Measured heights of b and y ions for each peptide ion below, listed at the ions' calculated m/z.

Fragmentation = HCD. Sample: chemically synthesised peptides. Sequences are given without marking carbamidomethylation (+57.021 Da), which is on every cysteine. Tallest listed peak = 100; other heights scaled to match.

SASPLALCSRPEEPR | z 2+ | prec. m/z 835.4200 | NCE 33
175.119, int 11 (y1)
272.172, int 100 (y2)
401.214, int 11 (y3)
627.310, int 11 (y5)
712.869, int 11 (y12^2+)
1269.626, int 11 (b12)
1398.668, int 44 (b13)

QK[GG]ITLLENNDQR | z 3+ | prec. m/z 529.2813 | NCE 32
175.119, int 17 (y1)
303.178, int 86 (y2)
323.649, int 2 (y5^2+)
371.204, int 5 (b2)
418.204, int 17 (y3)
444.712, int 2 (y7^2+)
484.288, int 9 (b3)
532.247, int 31 (y4)
585.336, int 8 (b4)
646.290, int 100 (y5)
698.420, int 46 (b5)
775.333, int 92 (y6)
811.504, int 13 (b6)
888.417, int 19 (y7)
940.546, int 3 (b7)

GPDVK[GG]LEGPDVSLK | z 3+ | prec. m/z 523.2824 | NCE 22
147.113, int 3 (y1)
155.081, int 9 (b2)
260.197, int 2 (y2)
270.108, int 15 (b3)
306.161, int 5 (b5^2+)
329.692, int 34 (y6^2+)
347.229, int 10 (y3)
358.203, int 45 (y7^2+)
362.703, int 9 (b6^2+)
369.177, int 21 (b4)
422.724, int 7 (y8^2+)
427.224, int 26 (b7^2+)
446.297, int 6 (y4)
455.735, int 15 (b8^2+)
479.266, int 11 (y9^2+)
561.324, int 7 (y5)
561.775, int 2 (b10^2+)
600.335, int 32 (y10^2+)
611.315, int 25 (b5)
649.869, int 14 (y11^2+)
658.377, int 42 (y6)
707.383, int 29 (y12^2+)
715.398, int 100 (y7)
724.399, int 21 (b6)
755.909, int 2 (y13^2+)
844.441, int 34 (y8)
853.441, int 21 (b7)
910.463, int 13 (b8)
957.525, int 7 (y9)

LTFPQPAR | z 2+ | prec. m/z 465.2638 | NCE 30
175.119, int 5 (y1)
215.139, int 14 (b2)
284.664, int 47 (y5^2+)
343.209, int 23 (y3)
358.198, int 18 (y6^2+)
471.267, int 10 (y4)
568.320, int 100 (y5)
715.389, int 36 (y6)
816.436, int 13 (y7)

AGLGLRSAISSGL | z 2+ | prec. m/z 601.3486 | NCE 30
129.066, int 4 (b2)
132.102, int 36 (y1)
189.123, int 88 (y2)
242.150, int 8 (b3)
276.155, int 36 (y3)
299.171, int 5 (b4)
363.187, int 27 (y4)
363.716, int 6 (b8^2+)
412.255, int 3 (b5)
420.259, int 6 (b9^2+)
463.775, int 6 (b10^2+)
476.271, int 4 (y5)
507.291, int 3 (b11^2+)
535.801, int 5 (b12^2+)
537.319, int 1 (y11^2+)
568.357, int 7 (b6)
655.389, int 6 (b7)
726.426, int 34 (b8)
790.442, int 8 (y8)
839.510, int 100 (b9)
903.526, int 5 (y9)
926.542, int 49 (b10)
960.547, int 21 (y10)
1013.574, int 36 (b11)
1070.595, int 34 (b12)

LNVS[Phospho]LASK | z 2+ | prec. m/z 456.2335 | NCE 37
147.113, int 100 (y1)
228.134, int 53 (b2)
234.145, int 87 (y2)
305.182, int 58 (y3)
418.266, int 39 (y4)
585.264, int 8 (y5)

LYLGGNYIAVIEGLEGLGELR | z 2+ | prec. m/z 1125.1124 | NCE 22
175.119, int 7 (y1)
277.155, int 21 (b2)
474.267, int 29 (y4)
644.373, int 29 (y6)
773.415, int 21 (y7)
781.388, int 21 (b7)
894.472, int 21 (b8)
943.521, int 50 (y9)
965.509, int 14 (b9)
987.039, int 36 (y19^2+)
1064.578, int 36 (b10)
1072.563, int 79 (y10)
1177.662, int 21 (b11)
1185.647, int 93 (y11)
1284.716, int 43 (y12)
1306.704, int 7 (b12)
1355.753, int 100 (y13)
1468.837, int 57 (y14)
1631.900, int 14 (y15)

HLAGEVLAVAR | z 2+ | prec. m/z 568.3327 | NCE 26
175.119, int 3 (y1)
251.150, int 65 (b2)
322.187, int 8 (b3)
416.262, int 2 (y4)
508.251, int 3 (b5)
529.346, int 2 (y5)
607.320, int 3 (b6)
628.414, int 6 (y6)
720.404, int 1 (b7)
757.457, int 2 (y7)
791.441, int 1 (b8)
814.478, int 21 (y8)
885.515, int 100 (y9)
961.547, int 1 (b10)
998.599, int 21 (y10)

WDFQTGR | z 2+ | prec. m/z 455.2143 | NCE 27
175.119, int 5 (y1)
232.140, int 12 (y2)
302.114, int 21 (b2)
304.661, int 5 (y5^2+)
333.188, int 25 (y3)
449.182, int 4 (b3)
461.247, int 36 (y4)
608.315, int 100 (y5)
723.342, int 98 (y6)

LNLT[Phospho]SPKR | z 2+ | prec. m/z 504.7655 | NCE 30
175.119, int 26 (y1)
228.134, int 100 (b2)
341.218, int 19 (b3)
391.202, int 6 (y6^2+)
400.267, int 34 (y3)
448.223, int 42 (y7^2+)
487.299, int 54 (y4)
668.313, int 14 (y5)
781.397, int 18 (y6)
895.440, int 12 (y7)

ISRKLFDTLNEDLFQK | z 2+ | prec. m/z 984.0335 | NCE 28
147.113, int 25 (y1)
275.171, int 50 (y2)
422.240, int 38 (y3)
535.324, int 62 (y4)
598.404, int 12 (b5)
650.351, int 25 (y5)
716.875, int 50 (b12^2+)
745.472, int 12 (b6)
773.417, int 38 (b13^2+)
846.951, int 38 (b14^2+)
860.499, int 88 (b7)
893.436, int 12 (y7)
910.981, int 100 (b15^2+)
1074.631, int 25 (b9)
1107.568, int 62 (y9)
1317.716, int 25 (b11)
1432.743, int 88 (b12)
1545.827, int 25 (b13)
1692.896, int 25 (b14)

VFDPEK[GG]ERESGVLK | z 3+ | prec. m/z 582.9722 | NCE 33
147.113, int 9 (y1)
247.144, int 8 (b2)
260.197, int 9 (y2)
362.171, int 5 (b3)
416.287, int 1 (y4)
503.319, int 2 (y5)
580.325, int 5 (y9^2+)
644.846, int 5 (y10^2+)
693.373, int 100 (y11^2+)
750.886, int 41 (y12^2+)
824.420, int 19 (y13^2+)
1159.643, int 2 (y9)
1388.644, int 1 (b11)

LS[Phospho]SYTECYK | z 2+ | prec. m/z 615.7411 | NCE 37
147.113, int 23 (y1)
281.090, int 7 (b2)
310.176, int 47 (y2)
470.207, int 100 (y3)
599.249, int 49 (y4)
700.297, int 94 (y5)
863.360, int 26 (y6)
950.392, int 15 (y7)